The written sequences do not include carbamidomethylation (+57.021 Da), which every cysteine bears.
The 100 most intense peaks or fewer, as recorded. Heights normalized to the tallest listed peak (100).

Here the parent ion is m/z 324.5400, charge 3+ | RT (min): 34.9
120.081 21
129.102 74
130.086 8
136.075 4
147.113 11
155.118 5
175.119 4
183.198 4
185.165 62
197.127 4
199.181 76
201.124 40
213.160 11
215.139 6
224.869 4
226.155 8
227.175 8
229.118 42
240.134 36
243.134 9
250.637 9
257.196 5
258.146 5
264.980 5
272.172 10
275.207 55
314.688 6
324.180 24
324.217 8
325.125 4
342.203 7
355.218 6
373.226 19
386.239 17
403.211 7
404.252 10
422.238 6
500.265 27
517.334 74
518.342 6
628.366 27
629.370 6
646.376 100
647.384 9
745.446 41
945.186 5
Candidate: LIVELEKK - very likely, 90%
Molecular formula: C45H82N10O13 | Calculated monoisotopic mass: 970.6063 Da | Mass error: -8.3 ppm | Matched intensity: 82% | Precursor neutral mass: 970.598 Da | Order not shown by the fragments: none
Peaks accounted for:
y1 147.113
y2 275.207
y3 404.252
y4 517.334
y5 646.376
y6 745.446
y6²⁺ 373.226
b2 227.175
y1-H2O 129.102
y1-NH3 130.086
y2-H2O 257.196
y3-H2O 386.239
y5-H2O 628.366
y5-H2O²⁺ 314.688
a2 199.181
internal IV-CO 185.165
internal VE-CO 201.124
internal IV 213.160
internal EL-CO 215.139
internal VE 229.118
internal EK-H2O 240.134
internal EL 243.134
internal EK 258.146
internal IVE 342.203
y4 iso1 518.342
y5-H2O iso1 629.370
y5 iso1 647.384

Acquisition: Organism: Homo sapiens. The digestion used trypsin. Fragmentation: HCD.